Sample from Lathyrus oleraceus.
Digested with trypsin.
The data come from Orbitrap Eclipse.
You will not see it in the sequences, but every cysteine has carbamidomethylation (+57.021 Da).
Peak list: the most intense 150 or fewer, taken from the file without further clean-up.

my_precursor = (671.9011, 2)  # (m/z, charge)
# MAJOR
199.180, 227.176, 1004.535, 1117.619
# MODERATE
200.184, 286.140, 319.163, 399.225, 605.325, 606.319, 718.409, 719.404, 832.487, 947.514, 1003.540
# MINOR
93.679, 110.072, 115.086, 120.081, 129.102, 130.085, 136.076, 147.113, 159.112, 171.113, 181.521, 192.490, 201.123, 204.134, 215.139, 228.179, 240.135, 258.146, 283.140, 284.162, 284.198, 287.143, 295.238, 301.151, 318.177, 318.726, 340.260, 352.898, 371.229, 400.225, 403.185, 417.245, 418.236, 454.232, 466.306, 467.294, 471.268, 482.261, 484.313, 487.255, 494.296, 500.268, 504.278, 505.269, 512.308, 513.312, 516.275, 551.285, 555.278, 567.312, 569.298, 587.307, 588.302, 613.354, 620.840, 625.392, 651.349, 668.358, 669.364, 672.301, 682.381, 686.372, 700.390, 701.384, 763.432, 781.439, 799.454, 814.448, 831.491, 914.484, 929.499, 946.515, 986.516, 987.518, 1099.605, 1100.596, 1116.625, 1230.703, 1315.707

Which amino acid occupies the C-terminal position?
K, that is, lysine.

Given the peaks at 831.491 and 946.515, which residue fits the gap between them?
The two peaks differ by 115.024; this matches aspartate (D), residue mass 115.027.

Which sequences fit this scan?
LILGDIITSVNGK
Estimated confidence: confident

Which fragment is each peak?
199.180 = a2, 227.176 = b2, 286.140 = int. LGD, 605.325 = y6, 718.409 = y7, 399.225 = int. ILGD, 200.184 = a2 isotope, 1003.540 = y10, 512.308 = b5, 504.278 = y5, 318.177 = y3, 1116.625 = y11, 204.134 = y2, 228.179 = b2 isotope, 340.260 = b3, 1099.605 = y11-NH3, 831.491 = y8, 129.102 = y1-H2O, 301.151 = y3-NH3, 588.302 = y6-NH3, 484.313 = a5, 625.392 = b6, 701.384 = y7-NH3, 400.225 = int. ILGD isotope, 986.516 = y10-NH3, 417.245 = y4, 171.113 = int. LG, 946.515 = y9, 287.143 = int. LGD isotope, 494.296 = b5-H2O, 513.312 = b5 isotope, 987.518 = y10-NH3 isotope, 929.499 = y9-NH3, 284.198 = int. ILG, 215.139 = int. IT, 487.255 = y5-NH3, 130.085 = y1-NH3, 147.113 = y1

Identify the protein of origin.
Protease Do-like 1 (KIW84_011471, A0A9D5GUQ2, Pisum sativum), residues 379 to 391.

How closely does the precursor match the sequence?
The calculated m/z comes out at 671.9007, for an error of +0.7 ppm.

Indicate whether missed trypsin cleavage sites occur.
None present.